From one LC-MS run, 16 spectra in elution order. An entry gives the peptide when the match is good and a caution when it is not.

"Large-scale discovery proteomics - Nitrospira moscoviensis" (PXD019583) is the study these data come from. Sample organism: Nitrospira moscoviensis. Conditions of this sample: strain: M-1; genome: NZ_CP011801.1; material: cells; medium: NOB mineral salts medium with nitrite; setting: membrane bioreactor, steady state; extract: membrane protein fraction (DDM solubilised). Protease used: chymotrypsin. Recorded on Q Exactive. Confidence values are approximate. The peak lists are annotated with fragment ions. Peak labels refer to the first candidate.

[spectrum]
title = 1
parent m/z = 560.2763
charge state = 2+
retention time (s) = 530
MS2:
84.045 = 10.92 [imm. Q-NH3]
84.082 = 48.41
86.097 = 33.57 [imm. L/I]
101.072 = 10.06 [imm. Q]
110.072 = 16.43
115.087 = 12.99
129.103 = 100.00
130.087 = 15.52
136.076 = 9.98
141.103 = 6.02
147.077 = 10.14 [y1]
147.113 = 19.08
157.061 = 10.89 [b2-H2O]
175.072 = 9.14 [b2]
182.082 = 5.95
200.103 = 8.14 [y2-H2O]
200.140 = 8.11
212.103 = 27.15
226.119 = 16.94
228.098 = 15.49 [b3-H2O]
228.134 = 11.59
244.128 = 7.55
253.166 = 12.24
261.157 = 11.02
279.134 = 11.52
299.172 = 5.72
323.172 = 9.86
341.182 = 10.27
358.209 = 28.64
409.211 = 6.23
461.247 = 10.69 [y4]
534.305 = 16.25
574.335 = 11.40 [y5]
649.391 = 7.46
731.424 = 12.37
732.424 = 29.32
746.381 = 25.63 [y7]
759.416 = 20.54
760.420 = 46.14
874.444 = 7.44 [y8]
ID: SSAQGDLSRAQ [almost certain]
Source protein: Putative Outer membrane protein, OmpA/MotB family (NITMOv2_0198, A0A0K2G6R5)
Taxon: Nitrospira moscoviensis

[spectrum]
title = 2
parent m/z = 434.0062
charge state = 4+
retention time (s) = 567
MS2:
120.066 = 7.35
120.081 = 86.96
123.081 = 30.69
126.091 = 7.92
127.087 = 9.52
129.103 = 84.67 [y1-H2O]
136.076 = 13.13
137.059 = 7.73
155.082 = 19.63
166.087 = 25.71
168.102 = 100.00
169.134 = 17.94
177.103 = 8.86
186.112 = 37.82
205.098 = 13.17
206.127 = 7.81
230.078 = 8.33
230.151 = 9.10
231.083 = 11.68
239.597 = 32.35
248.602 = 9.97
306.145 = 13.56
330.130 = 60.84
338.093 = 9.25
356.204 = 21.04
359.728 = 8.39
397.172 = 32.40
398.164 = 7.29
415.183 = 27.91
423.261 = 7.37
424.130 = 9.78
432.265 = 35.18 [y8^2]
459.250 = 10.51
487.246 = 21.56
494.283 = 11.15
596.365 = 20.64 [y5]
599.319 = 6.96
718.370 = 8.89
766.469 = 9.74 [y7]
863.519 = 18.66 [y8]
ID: M[+15.9949]KKNVGPVPGIGHRVK [about even]

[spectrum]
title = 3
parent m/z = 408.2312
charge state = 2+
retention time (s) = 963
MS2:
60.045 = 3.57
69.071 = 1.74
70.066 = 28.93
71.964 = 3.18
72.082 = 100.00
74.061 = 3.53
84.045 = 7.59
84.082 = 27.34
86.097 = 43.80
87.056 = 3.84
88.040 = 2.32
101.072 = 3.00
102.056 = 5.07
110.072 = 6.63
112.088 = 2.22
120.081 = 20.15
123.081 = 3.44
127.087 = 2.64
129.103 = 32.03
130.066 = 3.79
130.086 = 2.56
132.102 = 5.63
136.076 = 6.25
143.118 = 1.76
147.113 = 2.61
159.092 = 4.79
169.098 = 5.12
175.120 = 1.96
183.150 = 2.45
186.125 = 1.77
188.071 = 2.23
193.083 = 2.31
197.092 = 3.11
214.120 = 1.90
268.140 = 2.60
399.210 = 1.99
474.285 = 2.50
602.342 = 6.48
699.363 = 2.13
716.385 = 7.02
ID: no confident match

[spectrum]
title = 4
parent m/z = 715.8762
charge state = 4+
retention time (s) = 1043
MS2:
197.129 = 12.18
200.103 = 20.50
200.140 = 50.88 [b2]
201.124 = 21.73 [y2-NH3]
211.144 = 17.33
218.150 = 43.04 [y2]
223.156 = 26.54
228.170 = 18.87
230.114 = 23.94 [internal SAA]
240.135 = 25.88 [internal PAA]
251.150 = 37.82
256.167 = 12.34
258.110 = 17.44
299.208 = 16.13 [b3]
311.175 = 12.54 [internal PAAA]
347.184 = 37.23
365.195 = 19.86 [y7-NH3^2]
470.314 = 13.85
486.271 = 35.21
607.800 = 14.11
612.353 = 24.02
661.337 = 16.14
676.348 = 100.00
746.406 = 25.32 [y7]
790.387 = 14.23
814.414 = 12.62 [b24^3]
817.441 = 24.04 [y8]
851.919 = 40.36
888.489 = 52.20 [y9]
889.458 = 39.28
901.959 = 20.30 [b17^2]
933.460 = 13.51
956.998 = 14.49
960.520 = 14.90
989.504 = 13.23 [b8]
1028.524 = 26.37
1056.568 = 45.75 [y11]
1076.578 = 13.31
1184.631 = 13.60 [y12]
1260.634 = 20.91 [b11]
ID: AKVEEREFVGDGKSAAQPAAAAQETVKA with an M+2 precursor [highly likely]
Source protein: Large ribosomal subunit protein bL19 (rplS, A0A0K2GG95)
Taxon: Nitrospira moscoviensis

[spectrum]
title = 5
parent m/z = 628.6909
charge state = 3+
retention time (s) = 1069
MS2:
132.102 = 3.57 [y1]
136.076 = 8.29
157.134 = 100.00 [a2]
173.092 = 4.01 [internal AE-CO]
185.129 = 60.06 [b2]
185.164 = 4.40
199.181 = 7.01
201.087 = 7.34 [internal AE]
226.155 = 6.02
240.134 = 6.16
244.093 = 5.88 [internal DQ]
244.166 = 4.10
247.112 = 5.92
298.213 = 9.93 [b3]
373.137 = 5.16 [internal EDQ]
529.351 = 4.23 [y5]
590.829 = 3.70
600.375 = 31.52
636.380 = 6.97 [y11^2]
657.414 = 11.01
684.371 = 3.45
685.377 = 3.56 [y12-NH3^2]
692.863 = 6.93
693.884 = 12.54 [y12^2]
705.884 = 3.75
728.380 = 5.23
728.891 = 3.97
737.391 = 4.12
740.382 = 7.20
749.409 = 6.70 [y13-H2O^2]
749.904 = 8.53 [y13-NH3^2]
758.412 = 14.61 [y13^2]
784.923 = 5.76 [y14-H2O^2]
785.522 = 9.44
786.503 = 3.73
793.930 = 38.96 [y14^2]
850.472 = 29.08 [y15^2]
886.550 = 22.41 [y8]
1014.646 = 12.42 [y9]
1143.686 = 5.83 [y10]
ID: ALLAEDQEKTKQRVAAL [almost certain]
Source protein: OmpA-like domain-containing protein (NITMOv2_2507, A0A0K2GD97)
Taxon: Nitrospira moscoviensis

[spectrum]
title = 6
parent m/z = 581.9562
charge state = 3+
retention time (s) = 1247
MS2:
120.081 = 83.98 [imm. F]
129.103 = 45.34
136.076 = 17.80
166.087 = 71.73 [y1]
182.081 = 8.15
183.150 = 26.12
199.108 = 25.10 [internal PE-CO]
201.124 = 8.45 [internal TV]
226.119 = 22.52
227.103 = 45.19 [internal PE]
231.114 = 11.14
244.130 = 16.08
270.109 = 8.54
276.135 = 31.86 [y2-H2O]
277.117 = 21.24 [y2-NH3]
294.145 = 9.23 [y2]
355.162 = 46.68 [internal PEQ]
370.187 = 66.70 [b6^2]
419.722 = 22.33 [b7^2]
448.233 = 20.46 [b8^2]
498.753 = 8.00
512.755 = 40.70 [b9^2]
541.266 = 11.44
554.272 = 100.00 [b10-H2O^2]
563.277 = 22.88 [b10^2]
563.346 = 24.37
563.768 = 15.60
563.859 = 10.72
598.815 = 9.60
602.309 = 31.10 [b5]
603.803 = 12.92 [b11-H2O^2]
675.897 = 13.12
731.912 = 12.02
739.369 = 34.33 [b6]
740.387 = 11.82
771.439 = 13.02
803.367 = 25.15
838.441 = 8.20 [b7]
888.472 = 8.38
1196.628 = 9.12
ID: RMNTVHVGETVPEQF [almost certain]
Source protein: Bacterioferritin (bfrB, A0A0K2G8K8)
Taxon: Nitrospira moscoviensis

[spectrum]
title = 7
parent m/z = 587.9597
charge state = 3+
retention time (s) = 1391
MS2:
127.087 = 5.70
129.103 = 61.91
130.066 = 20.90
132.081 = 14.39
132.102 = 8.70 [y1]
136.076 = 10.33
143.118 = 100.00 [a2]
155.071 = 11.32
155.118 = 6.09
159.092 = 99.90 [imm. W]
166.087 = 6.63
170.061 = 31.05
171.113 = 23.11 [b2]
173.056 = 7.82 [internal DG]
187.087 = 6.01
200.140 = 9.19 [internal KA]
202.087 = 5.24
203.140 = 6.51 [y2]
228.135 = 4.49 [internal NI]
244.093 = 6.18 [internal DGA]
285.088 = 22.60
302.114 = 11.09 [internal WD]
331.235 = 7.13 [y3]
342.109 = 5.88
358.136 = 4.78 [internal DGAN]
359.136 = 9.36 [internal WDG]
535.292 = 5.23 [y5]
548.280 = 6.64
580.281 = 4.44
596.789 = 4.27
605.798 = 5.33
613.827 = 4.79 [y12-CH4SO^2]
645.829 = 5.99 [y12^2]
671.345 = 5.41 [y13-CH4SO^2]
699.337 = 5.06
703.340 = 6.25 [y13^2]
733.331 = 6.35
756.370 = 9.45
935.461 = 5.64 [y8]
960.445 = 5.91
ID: AVWDGANIERN[+0.9840]GM[+15.9949]KAL [highly likely]
Source protein: Putative Nitrite oxidoreductase, membrane subunit (NITMOv2_3624, A0A0K2GGE5)
Taxon: Nitrospira moscoviensis

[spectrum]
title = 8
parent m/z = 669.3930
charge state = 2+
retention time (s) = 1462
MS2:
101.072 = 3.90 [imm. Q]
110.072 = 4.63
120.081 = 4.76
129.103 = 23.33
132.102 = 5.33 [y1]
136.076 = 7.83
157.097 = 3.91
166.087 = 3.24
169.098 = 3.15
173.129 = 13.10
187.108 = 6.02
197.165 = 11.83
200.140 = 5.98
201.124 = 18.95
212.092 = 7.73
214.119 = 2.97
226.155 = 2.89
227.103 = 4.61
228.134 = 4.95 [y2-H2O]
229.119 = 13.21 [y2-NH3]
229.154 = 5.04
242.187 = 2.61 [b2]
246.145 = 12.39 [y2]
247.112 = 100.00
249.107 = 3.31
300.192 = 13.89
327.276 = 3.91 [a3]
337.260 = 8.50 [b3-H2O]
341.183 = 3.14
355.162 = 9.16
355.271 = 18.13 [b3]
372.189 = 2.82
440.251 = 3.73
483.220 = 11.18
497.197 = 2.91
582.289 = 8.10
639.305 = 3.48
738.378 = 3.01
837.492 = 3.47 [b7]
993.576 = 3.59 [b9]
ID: KLIPEQQVGVNI [almost certain]
Source protein: Chaperonin GroEL (groEL, A0A0K2G9S5)
Taxon: Nitrospira moscoviensis

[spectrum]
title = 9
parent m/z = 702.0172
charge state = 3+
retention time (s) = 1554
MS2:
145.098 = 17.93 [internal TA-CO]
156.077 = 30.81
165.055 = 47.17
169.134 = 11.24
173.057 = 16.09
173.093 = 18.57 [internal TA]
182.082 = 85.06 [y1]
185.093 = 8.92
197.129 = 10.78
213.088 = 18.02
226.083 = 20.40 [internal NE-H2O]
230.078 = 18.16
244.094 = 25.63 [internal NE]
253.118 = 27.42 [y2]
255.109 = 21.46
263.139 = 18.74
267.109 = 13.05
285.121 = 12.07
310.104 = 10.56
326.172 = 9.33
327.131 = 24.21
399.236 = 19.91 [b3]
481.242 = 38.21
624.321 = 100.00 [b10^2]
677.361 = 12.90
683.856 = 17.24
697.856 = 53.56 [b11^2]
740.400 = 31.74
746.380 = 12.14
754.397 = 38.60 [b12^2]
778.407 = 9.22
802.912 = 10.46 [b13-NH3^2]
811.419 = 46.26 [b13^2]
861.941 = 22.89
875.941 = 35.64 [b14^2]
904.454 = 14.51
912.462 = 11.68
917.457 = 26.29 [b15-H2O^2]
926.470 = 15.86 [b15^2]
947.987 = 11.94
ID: RIEMRKGNFDFINETAY [almost certain]
Source protein: Alginate export domain-containing protein (NITMOv2_4425, A0A0K2GIM6)
Taxon: Nitrospira moscoviensis

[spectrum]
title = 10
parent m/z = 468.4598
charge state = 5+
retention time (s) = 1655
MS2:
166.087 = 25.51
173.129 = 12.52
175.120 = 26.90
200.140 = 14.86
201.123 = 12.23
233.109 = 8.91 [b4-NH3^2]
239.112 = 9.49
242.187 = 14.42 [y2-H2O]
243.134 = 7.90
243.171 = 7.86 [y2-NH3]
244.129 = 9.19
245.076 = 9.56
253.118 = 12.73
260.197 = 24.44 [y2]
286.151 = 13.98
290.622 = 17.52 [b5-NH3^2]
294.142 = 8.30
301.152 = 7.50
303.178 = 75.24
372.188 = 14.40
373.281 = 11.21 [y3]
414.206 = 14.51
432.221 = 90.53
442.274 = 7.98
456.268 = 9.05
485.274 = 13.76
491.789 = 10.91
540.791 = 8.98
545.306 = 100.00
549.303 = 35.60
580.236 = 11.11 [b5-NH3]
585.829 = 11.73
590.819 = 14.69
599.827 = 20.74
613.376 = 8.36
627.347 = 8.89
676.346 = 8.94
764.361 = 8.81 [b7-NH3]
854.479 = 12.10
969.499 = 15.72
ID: KTHDDLAKSLQDEIAKGDIKL [about even]

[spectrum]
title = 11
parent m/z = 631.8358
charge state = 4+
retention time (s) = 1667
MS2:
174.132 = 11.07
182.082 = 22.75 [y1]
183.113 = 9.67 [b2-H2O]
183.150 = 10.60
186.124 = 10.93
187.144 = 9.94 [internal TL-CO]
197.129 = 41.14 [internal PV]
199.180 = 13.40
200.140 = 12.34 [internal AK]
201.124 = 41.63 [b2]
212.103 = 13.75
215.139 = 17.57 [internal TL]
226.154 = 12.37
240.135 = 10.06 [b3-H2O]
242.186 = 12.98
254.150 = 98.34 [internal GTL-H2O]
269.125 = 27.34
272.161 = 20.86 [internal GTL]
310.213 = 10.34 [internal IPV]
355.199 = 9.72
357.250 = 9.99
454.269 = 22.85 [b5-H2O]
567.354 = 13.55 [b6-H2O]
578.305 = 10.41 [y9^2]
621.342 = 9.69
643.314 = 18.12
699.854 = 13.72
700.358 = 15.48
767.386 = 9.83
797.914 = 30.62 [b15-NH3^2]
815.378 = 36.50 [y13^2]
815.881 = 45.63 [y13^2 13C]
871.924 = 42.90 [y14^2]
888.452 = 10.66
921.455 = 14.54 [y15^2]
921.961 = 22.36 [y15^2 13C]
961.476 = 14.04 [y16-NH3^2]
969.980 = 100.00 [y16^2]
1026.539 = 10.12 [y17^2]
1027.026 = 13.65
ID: TVGTLIPVISEEESRAKRPDYY with an M+1 precursor [highly likely]
Source protein: C-methyltransferase (NITMOv2_3502, A0A0K2GGB2)
Taxon: Nitrospira moscoviensis

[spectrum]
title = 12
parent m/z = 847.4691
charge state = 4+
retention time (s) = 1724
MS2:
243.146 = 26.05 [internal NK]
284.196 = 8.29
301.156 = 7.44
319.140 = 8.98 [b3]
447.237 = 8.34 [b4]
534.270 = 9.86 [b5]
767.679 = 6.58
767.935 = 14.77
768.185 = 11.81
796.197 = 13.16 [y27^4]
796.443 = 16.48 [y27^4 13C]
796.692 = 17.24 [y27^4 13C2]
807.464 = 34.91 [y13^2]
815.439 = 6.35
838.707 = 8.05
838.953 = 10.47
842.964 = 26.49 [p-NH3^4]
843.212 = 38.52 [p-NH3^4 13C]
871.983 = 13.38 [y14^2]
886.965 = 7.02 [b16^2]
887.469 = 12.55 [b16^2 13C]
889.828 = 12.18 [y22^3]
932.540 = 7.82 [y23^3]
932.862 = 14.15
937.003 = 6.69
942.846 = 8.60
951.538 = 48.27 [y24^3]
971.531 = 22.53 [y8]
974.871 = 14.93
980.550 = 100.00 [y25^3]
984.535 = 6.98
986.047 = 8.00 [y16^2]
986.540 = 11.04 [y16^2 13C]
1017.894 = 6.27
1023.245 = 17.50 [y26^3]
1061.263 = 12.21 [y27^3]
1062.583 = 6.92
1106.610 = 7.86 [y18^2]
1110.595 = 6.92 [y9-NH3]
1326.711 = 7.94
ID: GFNKSGKEVARIQVEEPIYIRPAERVTWL with an M+1 precursor [highly likely]

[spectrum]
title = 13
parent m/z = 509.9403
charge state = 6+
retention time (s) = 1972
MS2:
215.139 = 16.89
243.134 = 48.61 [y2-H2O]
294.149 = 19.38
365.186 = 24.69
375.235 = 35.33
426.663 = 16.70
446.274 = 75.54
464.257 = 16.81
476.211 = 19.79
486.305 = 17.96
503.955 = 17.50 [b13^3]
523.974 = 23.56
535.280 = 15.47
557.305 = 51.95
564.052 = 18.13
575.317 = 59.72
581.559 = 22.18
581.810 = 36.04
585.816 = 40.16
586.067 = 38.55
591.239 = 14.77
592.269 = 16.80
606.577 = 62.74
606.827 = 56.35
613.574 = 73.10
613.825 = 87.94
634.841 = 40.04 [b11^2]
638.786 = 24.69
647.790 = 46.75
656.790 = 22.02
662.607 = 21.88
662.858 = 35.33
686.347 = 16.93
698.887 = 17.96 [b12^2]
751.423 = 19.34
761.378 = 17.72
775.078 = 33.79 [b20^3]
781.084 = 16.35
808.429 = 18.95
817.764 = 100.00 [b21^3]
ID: AGQRRLEEEAKKLEEEARQAQITAGEL with an M+1 precursor [about even]

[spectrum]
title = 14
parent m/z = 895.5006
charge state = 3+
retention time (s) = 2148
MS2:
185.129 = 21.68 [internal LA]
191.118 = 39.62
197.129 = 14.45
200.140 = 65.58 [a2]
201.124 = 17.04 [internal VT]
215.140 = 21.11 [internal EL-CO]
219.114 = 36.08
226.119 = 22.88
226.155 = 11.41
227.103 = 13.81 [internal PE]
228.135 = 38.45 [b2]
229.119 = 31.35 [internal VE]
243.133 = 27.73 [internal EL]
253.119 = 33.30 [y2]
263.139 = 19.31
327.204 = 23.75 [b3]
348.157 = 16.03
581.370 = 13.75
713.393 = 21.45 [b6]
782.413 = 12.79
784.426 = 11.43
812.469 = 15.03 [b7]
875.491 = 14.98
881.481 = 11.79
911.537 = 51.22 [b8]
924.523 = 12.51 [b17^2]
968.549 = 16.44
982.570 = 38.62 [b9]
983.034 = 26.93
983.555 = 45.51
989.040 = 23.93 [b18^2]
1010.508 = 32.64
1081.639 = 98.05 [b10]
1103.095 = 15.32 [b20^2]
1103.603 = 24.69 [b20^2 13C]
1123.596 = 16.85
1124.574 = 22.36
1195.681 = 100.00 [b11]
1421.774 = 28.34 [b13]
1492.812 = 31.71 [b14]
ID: NLVTERVVAVNPEAKQVEVELLAY with an M+1 precursor [almost certain]
Source protein: HEAT repeat domain-containing protein (NITMOv2_4495, A0A0K2GJ17)
Taxon: Nitrospira moscoviensis

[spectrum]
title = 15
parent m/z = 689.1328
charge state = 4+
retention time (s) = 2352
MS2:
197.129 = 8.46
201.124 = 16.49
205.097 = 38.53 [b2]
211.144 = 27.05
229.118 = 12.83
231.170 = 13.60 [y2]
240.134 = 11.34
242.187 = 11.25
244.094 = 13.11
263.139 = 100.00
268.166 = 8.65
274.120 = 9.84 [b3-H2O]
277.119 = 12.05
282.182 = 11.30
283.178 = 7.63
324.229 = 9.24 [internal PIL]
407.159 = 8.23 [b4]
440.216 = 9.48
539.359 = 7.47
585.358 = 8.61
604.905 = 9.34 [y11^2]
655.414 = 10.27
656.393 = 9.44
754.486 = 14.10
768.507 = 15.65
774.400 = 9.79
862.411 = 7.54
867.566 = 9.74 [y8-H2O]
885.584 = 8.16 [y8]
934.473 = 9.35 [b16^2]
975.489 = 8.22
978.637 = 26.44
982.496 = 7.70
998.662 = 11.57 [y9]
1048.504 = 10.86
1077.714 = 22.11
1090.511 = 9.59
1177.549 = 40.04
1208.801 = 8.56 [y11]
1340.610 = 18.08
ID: GFSDIIRDSFNEYPILKEKVGIVL with an M+1 precursor [highly likely]
Source protein: Uncharacterized protein (NITMOv2_3627, A0A0K2GGQ6)
Taxon: Nitrospira moscoviensis

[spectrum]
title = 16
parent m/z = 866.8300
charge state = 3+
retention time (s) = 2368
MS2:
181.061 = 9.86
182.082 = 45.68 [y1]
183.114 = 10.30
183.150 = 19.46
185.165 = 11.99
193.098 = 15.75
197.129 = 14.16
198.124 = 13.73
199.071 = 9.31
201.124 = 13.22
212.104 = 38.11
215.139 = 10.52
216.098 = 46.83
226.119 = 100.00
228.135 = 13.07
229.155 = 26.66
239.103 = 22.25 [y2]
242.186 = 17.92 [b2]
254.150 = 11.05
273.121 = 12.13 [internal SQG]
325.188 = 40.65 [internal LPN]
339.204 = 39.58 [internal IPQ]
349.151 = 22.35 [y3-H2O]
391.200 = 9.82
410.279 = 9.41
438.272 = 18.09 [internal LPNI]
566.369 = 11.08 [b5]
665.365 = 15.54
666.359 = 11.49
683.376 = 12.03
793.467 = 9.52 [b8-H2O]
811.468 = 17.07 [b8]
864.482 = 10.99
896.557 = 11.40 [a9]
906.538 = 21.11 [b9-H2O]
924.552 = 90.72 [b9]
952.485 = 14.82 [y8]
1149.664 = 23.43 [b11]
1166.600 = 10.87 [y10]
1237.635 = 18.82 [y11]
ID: KLPNISASIPQLVATIKELQSQGY [highly likely]
Source protein: Isocitrate dehydrogenase [NADP] (idh, A0A0K2G8E9)
Taxon: Nitrospira moscoviensis